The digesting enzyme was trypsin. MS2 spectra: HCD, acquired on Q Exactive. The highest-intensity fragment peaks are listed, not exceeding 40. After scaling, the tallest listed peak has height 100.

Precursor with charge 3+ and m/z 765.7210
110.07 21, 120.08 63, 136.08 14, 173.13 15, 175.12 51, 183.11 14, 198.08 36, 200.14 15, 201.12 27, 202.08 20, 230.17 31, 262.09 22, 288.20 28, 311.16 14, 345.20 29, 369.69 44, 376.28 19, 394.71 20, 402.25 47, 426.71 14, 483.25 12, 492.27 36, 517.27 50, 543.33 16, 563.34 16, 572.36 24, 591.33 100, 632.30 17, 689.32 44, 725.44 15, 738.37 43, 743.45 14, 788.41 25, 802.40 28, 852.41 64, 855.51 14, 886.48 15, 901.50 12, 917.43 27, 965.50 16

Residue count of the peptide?
Peptide length = 18 residues.

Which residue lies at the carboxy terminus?
Arginine (R).

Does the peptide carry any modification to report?
Yes, list a TMT 6/10/11-plex tag on the N-terminus, oxidation on M4 and deamidation on N14.

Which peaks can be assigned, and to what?
ion	m/z
imm F	120.08
int(SL-CO)	173.13
y1	175.12
int(SL-H2O)	183.11
int(SL)	201.12
int(NS)	202.08
intact tag	230.17
int(M[Oxidation]N)	262.09
y2	288.20
b1	345.20
y3	402.25
b2	492.27
y4	517.27
a3	563.34
b3	591.33
y5	632.30
y6	689.32
b4	738.37
b5-CH4SO	788.41
y7	802.40
b5	852.41
b6-CH4SO	901.50
y8	917.43
b6	965.50

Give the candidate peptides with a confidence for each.
[TMT6plex]-DFVM[Oxidation]NLVNSLDIGN[Deamidated]DNIR
P(correct): 99%

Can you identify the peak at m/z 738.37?
For m/z 738.37, the assignment is b4: the first 4 residues (DFVM), charge 1+.

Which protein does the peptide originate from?
Collagen alpha-3(VI) chain (COL6A3, P12111), residues 660 to 677.

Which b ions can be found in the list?
b1, b2, b3, b4, b5 and b6.